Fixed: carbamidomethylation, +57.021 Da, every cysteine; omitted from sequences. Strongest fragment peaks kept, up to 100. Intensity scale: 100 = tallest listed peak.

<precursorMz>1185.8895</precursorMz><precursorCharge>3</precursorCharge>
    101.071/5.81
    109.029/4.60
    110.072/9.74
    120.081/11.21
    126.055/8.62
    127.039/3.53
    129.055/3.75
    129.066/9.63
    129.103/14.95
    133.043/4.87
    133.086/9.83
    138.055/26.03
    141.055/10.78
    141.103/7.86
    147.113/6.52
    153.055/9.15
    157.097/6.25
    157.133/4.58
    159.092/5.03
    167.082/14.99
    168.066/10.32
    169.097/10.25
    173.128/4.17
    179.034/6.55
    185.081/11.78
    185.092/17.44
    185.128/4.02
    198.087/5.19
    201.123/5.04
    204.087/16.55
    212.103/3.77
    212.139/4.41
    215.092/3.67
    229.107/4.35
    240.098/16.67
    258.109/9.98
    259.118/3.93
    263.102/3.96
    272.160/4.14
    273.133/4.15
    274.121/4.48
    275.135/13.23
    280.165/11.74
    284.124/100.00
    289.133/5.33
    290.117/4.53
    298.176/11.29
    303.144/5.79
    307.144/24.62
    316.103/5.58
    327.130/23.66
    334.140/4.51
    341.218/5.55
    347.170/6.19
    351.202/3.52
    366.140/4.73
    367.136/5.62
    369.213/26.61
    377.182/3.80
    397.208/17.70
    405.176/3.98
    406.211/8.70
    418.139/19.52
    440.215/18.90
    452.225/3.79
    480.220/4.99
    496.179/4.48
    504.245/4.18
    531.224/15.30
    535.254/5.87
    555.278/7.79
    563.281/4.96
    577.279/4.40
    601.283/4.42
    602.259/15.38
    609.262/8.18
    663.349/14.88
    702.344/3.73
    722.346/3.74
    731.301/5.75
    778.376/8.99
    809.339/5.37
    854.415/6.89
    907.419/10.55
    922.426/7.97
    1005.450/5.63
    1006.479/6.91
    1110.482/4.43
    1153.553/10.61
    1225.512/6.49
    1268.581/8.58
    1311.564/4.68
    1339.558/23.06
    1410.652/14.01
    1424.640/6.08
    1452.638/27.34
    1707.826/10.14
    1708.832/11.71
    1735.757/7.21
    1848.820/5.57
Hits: {"[Acetyl]-SQCLAEIEHDNIPADLPSIAADFVEDKEVCK": 0.90}
Formula: C152H239N39O55S2
Precursor mass error: -2.2 ppm
Intensity explained: 61%
Bonds covered: 22 of 30
Protein match: Albumin (Alb, P02770)
Organism: Rattus norvegicus
Precursor neutral mass: 3554.647 Da
Residues whose order the peaks leave open: S1-Q2, I7-H9, P13-D15, P17-I19
Labelled peaks:
101.071 → imm(Q)
110.072 → imm(H)
120.081 → imm(F)
129.103 → y1-18
133.043 → imm(C(cam))
147.113 → y1
240.098 → b2-18
258.109 → b2
272.160 → int(SIA)
280.165 → int(LPS-18)
284.124 → int(PAD)
289.133 → y2-18
290.117 → y2-17
298.176 → int(LPS)
307.144 → y2
334.140 → int(ADF)
367.136 → int(HDN)
369.213 → int(PSIA)
397.208 → int(IPAD)
405.176 → int(AADF)
406.211 → y3
418.139 → b3
440.215 → int(DNIP)
480.220 → int(HDNI)
496.179 → int(EHDN)
531.224 → b4
535.254 → y4
555.278 → int(PSIAAD)
577.279 → y9^2
602.259 → b5
663.349 → y5
731.301 → b6
778.376 → y6
854.415 → y15^2
907.419 → y7
1006.479 → y8
1110.482 → b9
1153.553 → y9
1225.512 → b10
1268.581 → y10
1311.564 → a11
1339.558 → b11
1410.652 → y12
1424.640 → a12
1452.638 → b12
1707.826 → y15
1708.832 → y15+i
1735.757 → b15

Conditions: Species sampled: Rattus norvegicus. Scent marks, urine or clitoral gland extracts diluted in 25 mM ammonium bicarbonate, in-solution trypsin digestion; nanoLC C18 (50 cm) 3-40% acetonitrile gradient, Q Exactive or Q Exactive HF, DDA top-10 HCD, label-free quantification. Sample conditions: method: nanoLC-MS/MS, data-dependent acquisition, label-free. Enzymatic digestion was performed using trypsin.